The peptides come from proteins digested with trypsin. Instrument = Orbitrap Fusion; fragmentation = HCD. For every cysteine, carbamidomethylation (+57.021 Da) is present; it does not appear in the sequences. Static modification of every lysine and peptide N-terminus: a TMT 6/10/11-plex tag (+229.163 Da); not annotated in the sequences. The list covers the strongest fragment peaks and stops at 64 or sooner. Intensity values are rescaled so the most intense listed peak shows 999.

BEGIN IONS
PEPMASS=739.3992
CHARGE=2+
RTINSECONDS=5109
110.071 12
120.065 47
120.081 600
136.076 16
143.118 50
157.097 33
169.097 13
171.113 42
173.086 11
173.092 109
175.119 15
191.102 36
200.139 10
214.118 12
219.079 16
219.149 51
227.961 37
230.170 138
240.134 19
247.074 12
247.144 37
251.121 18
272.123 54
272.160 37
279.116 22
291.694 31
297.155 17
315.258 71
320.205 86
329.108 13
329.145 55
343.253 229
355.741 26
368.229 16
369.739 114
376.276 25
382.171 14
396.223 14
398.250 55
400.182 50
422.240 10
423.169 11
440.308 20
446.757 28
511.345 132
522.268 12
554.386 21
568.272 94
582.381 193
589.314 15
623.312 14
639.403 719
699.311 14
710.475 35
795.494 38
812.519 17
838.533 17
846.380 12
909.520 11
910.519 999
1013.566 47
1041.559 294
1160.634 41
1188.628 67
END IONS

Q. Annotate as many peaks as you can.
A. b8 910.519, b5 639.403, Imm-F 120.081, b9 1041.559, b1 343.253, b4 582.381, intact tag 230.170, b3 511.345, y2-H2O 173.092, a1 315.258, b10 1188.628, GVGD internal 329.145, VGD internal 272.123, FV-CO internal 219.149, VA-CO internal 143.118, y1 120.065, a9 1013.566, VA internal 171.113, a10 1160.634, b7 795.494, y3-H2O 272.160, FV internal 247.144, y2 191.102, GV internal 157.097, MF internal 279.116, a4 554.386, b2 440.308, PAA internal 240.134, MF-CO internal 251.121, PAAG internal 297.155, DM-CO internal 219.079, PAAGV internal 396.223, PA internal 169.097, GVG internal 214.118, DM internal 247.074

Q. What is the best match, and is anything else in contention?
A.
- LPAAGVGDMFVAT [99%]

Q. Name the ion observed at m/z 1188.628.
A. That peak, m/z 1188.628, is b10: the first 10 residues (LPAAGVGDMF), charge 1+.

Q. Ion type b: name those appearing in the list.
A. b1, b2, b3, b4, b5, b7, b8, b9 and b10.

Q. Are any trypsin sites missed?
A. Zero missed sites.